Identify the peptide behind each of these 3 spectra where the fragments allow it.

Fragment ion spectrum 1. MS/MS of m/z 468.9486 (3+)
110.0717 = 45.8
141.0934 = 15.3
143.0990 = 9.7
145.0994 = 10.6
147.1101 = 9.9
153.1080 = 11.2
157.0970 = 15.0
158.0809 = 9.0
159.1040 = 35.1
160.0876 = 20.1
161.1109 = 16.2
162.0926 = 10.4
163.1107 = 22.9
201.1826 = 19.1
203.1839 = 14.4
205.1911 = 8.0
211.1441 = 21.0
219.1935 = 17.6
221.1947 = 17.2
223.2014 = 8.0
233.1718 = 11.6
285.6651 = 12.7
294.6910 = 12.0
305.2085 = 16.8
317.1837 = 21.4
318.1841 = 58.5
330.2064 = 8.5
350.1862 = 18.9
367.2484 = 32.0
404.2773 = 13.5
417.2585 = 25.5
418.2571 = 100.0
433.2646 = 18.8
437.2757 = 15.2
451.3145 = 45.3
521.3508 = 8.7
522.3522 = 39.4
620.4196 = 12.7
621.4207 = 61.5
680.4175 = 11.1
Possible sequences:
  [iTRAQ8plex]-QHEVGVK[iTRAQ8plex], probability 80%
Observed mass: 1403.824 Da
Interpreted peaks:
110.0717 = 45.8 <H immonium>
141.0934 = 15.3 <none>
143.0990 = 9.7 <none>
145.0994 = 10.6 <none>
147.1101 = 9.9 <none>
153.1080 = 11.2 <none>
157.0970 = 15.0 <none>
158.0809 = 9.0 <none>
159.1040 = 35.1 <none>
160.0876 = 20.1 <none>
161.1109 = 16.2 <none>
162.0926 = 10.4 <none>
163.1107 = 22.9 <none>
201.1826 = 19.1 <none>
203.1839 = 14.4 <none>
205.1911 = 8.0 <none>
211.1441 = 21.0 <none>
219.1935 = 17.6 <none>
221.1947 = 17.2 <none>
223.2014 = 8.0 <none>
233.1718 = 11.6 <none>
285.6651 = 12.7 <b2++>
294.6910 = 12.0 <none>
305.2085 = 16.8 <whole tag>
317.1837 = 21.4 <none>
318.1841 = 58.5 <none>
330.2064 = 8.5 <none>
350.1862 = 18.9 <b3++>
367.2484 = 32.0 <none>
404.2773 = 13.5 <none>
417.2585 = 25.5 <none>
418.2571 = 100.0 <y5++>
433.2646 = 18.8 <b1+>
437.2757 = 15.2 <none>
451.3145 = 45.3 <y1+>
521.3508 = 8.7 <none>
522.3522 = 39.4 <none>
620.4196 = 12.7 <none>
621.4207 = 61.5 <none>
680.4175 = 11.1 <none>

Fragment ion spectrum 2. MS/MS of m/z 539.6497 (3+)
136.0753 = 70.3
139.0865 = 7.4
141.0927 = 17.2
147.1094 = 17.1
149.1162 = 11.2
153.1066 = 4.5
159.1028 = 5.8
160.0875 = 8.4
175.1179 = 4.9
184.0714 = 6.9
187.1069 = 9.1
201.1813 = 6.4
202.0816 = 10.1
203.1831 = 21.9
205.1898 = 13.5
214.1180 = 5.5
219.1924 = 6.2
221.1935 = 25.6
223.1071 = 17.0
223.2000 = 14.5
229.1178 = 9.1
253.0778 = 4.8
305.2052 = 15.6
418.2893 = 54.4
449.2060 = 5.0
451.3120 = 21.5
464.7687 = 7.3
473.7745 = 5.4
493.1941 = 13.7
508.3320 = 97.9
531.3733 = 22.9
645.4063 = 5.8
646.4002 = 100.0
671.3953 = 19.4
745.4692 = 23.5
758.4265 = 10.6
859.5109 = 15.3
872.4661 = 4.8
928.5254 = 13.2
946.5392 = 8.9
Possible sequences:
  [iTRAQ8plex]-LLDVNSYGK[iTRAQ8plex], probability 99%
Observed mass: 1615.927 Da
Interpreted peaks:
136.0753 = 70.3 <Y immonium>
139.0865 = 7.4 <none>
141.0927 = 17.2 <none>
147.1094 = 17.1 <none>
149.1162 = 11.2 <none>
153.1066 = 4.5 <none>
159.1028 = 5.8 <none>
160.0875 = 8.4 <none>
175.1179 = 4.9 <none>
184.0714 = 6.9 <int NS-H2O>
187.1069 = 9.1 <none>
201.1813 = 6.4 <none>
202.0816 = 10.1 <int NS>
203.1831 = 21.9 <none>
205.1898 = 13.5 <none>
214.1180 = 5.5 <int VN>
219.1924 = 6.2 <none>
221.1935 = 25.6 <none>
223.1071 = 17.0 <none>
223.2000 = 14.5 <none>
229.1178 = 9.1 <int LD>
253.0778 = 4.8 <none>
305.2052 = 15.6 <none>
418.2893 = 54.4 <b1+>
449.2060 = 5.0 <none>
451.3120 = 21.5 <y1+>
464.7687 = 7.3 <none>
473.7745 = 5.4 <none>
493.1941 = 13.7 <none>
508.3320 = 97.9 <y2+>
531.3733 = 22.9 <b2+>
645.4063 = 5.8 <none>
646.4002 = 100.0 <b3+>
671.3953 = 19.4 <y3+>
745.4692 = 23.5 <b4+>
758.4265 = 10.6 <y4+>
859.5109 = 15.3 <b5+>
872.4661 = 4.8 <y5+>
928.5254 = 13.2 <b6-H2O+>
946.5392 = 8.9 <b6+>

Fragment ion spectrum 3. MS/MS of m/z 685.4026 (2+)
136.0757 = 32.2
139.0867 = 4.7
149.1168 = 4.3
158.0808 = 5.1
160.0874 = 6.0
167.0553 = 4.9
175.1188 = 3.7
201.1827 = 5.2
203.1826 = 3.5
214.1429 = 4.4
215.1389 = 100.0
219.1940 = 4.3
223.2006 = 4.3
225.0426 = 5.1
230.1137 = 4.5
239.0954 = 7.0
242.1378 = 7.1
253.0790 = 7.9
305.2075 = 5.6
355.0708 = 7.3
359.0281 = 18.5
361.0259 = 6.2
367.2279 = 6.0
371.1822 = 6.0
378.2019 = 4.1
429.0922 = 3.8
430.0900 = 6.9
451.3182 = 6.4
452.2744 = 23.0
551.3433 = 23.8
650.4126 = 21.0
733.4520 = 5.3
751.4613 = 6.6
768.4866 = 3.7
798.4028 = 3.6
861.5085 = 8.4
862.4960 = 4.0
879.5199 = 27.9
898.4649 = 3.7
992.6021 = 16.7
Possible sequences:
  [iTRAQ8plex]-FVVTQLYPV, probability 99%
Observed mass: 1368.791 Da
Interpreted peaks:
136.0757 = 32.2 <Y immonium>
139.0867 = 4.7 <none>
149.1168 = 4.3 <none>
158.0808 = 5.1 <none>
160.0874 = 6.0 <none>
167.0553 = 4.9 <none>
175.1188 = 3.7 <none>
201.1827 = 5.2 <none>
203.1826 = 3.5 <none>
214.1429 = 4.4 <none>
215.1389 = 100.0 <y2+>
219.1940 = 4.3 <none>
223.2006 = 4.3 <none>
225.0426 = 5.1 <none>
230.1137 = 4.5 <int TQ>
239.0954 = 7.0 <none>
242.1378 = 7.1 <none>
253.0790 = 7.9 <none>
305.2075 = 5.6 <none>
355.0708 = 7.3 <none>
359.0281 = 18.5 <none>
361.0259 = 6.2 <none>
367.2279 = 6.0 <none>
371.1822 = 6.0 <none>
378.2019 = 4.1 <y3+>
429.0922 = 3.8 <none>
430.0900 = 6.9 <none>
451.3182 = 6.4 <none>
452.2744 = 23.0 <b1+>
551.3433 = 23.8 <b2+>
650.4126 = 21.0 <b3+>
733.4520 = 5.3 <b4-H2O+>
751.4613 = 6.6 <b4+>
768.4866 = 3.7 <none>
798.4028 = 3.6 <none>
861.5085 = 8.4 <b5-H2O+>
862.4960 = 4.0 <b5-NH3+>
879.5199 = 27.9 <b5+>
898.4649 = 3.7 <none>
992.6021 = 16.7 <b6+>

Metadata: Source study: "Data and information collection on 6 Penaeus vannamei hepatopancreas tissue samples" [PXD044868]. The sample originates from Penaeus vannamei. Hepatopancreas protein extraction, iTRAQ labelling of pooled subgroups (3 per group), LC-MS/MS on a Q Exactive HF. Conditions of this sample: material: hepatopancreas; treatment: white spot syndrome virus infection; time: 12 h post infection. Enzymatic digestion was performed using trypsin. Run on Q Exactive HF.